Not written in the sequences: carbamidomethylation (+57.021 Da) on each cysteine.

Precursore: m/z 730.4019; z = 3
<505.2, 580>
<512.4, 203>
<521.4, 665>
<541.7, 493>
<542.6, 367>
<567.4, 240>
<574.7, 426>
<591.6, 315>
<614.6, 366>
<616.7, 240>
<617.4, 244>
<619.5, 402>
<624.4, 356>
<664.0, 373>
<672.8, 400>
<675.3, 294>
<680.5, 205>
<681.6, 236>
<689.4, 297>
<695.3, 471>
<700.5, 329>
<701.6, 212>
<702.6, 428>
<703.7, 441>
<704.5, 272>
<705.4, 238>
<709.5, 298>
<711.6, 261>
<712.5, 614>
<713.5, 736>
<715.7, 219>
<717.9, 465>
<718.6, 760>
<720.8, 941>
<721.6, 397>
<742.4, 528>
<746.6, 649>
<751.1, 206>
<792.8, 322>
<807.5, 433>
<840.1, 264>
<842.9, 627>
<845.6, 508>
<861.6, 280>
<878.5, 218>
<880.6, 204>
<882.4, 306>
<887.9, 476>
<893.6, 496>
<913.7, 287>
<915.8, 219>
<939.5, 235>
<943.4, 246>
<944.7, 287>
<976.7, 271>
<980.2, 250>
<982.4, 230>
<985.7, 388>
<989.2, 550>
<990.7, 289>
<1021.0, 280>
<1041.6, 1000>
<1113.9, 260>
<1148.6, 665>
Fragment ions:
505.2 y4
689.4 y6
746.6 y7
845.6 y8
944.7 y9
1041.6 y10
521.4 y10 2+
619.5 b6
861.6 b8
990.7 b9
1148.6 b11
672.8 b13 2+
751.1 b15 2+
807.5 b16 2+
893.6 b18 2+
842.9 y16 2+ or b17 2+
First choice: [Delta:H(2)C(2)]-HGTIALIEEGTPVVGLATQEK - likely, 65%
Precursor neutral mass: 2188.184 Da

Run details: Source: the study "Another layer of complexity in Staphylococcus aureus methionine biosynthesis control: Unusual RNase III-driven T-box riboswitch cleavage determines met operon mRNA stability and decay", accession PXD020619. The biological material was derived from Staphylococcus aureus subsp. aureus str. Newman. The sample: strain: Newman; material: cells; medium: chemically defined medium without methionine; treatment: methionine addition after methionine deprivation; dose: 10 mM methionine; time: 240 min after methionine addition; method: Orbitrap Elite, label-free. Digestion: trypsin. Ions fragmented via CID. The fragment scans are low resolution (about ±0.5 m/z).